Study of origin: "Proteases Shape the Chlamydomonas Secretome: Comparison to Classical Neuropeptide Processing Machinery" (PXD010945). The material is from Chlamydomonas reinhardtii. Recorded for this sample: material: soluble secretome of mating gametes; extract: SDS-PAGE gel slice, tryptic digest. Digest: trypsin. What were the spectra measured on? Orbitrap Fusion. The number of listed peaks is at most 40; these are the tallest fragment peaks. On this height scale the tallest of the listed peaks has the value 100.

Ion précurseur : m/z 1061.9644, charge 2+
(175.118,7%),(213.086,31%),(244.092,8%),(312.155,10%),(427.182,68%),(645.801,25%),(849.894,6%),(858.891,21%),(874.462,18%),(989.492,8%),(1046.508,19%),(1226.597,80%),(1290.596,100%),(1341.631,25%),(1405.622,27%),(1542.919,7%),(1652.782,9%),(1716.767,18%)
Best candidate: EGGYPDVDPM[Oxidation]GDLNTELER [90%]
Modifications: oxidation on M10
Mass error: -0.9 ppm
Explained intensity: 95%
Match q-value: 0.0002
Source protein: aspartate--tRNA ligase (CHLRE_06g279150v5, A8J1X8)
Residues: 400-418
Residues whose order the peaks leave open: E1-G3, P5-V7, P9-M10, L13-E18
Peak annotations: 1290.60 y11, 1226.60 y11-CH4SO, 427.18 int PDVD, 213.09 int PD, 1405.62 y12, 1341.63 y12-CH4SO, 645.80 y11++, 858.89 y15++, 1046.51 y9, 874.46 y7, 1716.77 y15, 312.16 int PDV, 244.09 b3, 989.49 y8, 175.12 y1